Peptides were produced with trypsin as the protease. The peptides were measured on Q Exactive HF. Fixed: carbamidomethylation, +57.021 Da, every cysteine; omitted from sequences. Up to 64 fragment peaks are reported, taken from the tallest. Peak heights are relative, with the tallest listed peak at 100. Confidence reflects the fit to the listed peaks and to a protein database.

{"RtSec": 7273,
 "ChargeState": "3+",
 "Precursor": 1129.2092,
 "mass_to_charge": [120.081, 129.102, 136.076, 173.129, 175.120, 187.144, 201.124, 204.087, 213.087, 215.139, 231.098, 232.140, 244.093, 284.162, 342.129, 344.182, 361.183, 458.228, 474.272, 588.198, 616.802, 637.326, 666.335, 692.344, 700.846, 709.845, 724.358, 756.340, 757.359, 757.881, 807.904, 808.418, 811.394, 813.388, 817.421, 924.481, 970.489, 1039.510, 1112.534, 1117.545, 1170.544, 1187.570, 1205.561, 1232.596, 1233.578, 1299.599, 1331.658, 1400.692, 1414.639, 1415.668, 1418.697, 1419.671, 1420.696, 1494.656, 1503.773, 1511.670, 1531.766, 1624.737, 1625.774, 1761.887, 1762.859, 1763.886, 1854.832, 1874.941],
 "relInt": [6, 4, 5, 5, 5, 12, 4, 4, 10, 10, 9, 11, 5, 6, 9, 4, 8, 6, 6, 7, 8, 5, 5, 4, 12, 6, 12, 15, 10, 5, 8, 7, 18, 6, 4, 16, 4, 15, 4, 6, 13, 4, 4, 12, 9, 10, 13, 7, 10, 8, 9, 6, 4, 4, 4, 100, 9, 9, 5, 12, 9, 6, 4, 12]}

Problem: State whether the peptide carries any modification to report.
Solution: No, nothing to report.

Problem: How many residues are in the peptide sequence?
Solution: Residues: 29.

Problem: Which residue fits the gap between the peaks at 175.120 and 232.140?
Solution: The gap amounts to 57.020; the matching residue is glycine (G) at residue mass 57.021.

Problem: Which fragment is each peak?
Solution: 175.12 = y1 +R, 232.14 = y2 +G, 361.18 = y3 +E, 474.27 = y4 +I, 637.33 = y5 +Y, 724.36 = y6 +S, 811.39 = y7 +S, 924.48 = y8 +L, 1039.51 = y9 +D, 1170.54 = y10 +M, 1299.60 = y11 +E, 1414.64 = y12 +D, 1511.67 = y13 +P, 756.34 = y13^2, 1624.74 = y14 +L, 1854.83 = y16 +TE, 215.14 = b2 +TL, 458.23 = b4 +NE, 970.49 = b8, 1117.55 = b9 +F, 1232.60 = b10 +D, 616.80 = b10^2, 1331.66 = b11 +V, 666.34 = b11^2, 1418.70 = b12 +S, 709.85 = b12^2, 1531.77 = b13 +I, 1761.89 = b15 +TE, 1874.94 = b16 +L, 1494.66 = y13-NH3, 1400.69 = b12-H2O, 700.85 = b12-H2O^2, 757.88 = b13-NH3^2, 807.90 = b14-H2O^2, 187.14 = a2, 1503.77 = a13, 173.13 = internal-SI-CO, 201.12 = internal-SI, 213.09 = internal-PD, 231.10 = internal-TE, 244.09 = internal-NE, 342.13 = internal-PDE, 344.18 = internal-ITE, 588.20 = internal-PDEMD, 120.08 = F immonium, 136.08 = Y immonium

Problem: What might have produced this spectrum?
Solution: TLNEVQERFDVSITELPDEMDLSSYIEGR (firm)

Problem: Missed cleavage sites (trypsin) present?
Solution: It contains 1, located after R8.

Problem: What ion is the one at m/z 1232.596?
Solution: m/z: 1232.596 | Ion: b10 | Description: the first 10 residues (TLNEVQERFD), charge 1+

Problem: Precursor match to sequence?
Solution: m/z (calc) = 1129.2083; error = +0.8 ppm.